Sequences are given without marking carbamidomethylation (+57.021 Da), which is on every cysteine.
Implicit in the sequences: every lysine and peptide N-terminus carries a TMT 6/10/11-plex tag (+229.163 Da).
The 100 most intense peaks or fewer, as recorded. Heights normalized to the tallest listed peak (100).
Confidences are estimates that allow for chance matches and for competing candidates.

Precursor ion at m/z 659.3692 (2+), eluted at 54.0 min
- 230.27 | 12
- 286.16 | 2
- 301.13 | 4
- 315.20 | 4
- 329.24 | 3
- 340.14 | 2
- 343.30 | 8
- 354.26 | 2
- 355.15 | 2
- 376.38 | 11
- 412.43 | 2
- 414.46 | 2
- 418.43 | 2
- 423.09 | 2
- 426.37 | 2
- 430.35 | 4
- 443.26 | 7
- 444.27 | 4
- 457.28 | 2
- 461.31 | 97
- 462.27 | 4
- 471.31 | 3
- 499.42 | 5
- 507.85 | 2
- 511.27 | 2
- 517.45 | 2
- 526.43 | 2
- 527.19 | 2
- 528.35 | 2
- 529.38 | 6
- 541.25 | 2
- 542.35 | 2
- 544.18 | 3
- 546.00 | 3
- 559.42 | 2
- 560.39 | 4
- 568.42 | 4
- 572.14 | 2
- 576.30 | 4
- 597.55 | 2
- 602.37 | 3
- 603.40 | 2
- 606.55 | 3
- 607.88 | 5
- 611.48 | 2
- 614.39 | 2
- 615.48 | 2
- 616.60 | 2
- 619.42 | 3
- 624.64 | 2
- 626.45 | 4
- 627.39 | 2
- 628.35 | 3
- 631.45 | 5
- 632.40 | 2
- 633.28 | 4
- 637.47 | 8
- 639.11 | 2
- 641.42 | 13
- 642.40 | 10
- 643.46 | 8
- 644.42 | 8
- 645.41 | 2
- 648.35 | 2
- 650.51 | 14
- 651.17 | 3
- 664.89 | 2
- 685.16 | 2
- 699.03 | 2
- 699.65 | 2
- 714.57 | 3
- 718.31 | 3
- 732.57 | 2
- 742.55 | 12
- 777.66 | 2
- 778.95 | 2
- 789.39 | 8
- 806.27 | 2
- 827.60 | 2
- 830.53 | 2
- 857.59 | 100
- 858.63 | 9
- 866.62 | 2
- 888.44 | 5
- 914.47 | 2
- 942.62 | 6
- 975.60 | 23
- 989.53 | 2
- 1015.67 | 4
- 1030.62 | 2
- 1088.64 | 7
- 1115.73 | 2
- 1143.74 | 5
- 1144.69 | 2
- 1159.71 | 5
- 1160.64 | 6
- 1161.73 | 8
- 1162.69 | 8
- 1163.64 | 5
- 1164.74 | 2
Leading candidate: LSVNVDGTQR (0.99)
Monoisotopic mass: 1316.7251 Da
Matched intensity: 56%
Residues whose order the peaks leave open: none
Peaks accounted for:
- b6, 857.59
- y4, 461.31
- y9, 975.60
- precursor-H2O 2+, 650.51
- b5, 742.55
- b6 isotope, 858.63
- y7, 789.39
- b1, 343.30
- b4, 643.46
- y4-H2O, 443.26
- b3, 529.38
- b9, 1143.74
- y8, 888.44
- b2, 430.35
- b8, 1015.67
- y4 isotope, 462.27
- y5, 576.30
- b4-NH3, 626.45
- a5, 714.57
- a4, 615.48
- b7, 914.47
- b2-H2O, 412.43
- b9 isotope, 1144.69
- b4-NH3 isotope, 627.39

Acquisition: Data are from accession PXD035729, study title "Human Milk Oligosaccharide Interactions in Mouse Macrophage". Sample: Mus musculus. Sample details: strain: RAW 264.7; material: macrophage cells; extract: streptavidin enrichment of probe-crosslinked proteins. Protein digestion was performed with trypsin. The fragmentation method was CID. MS2 resolution: low (0.5 m/z tolerance).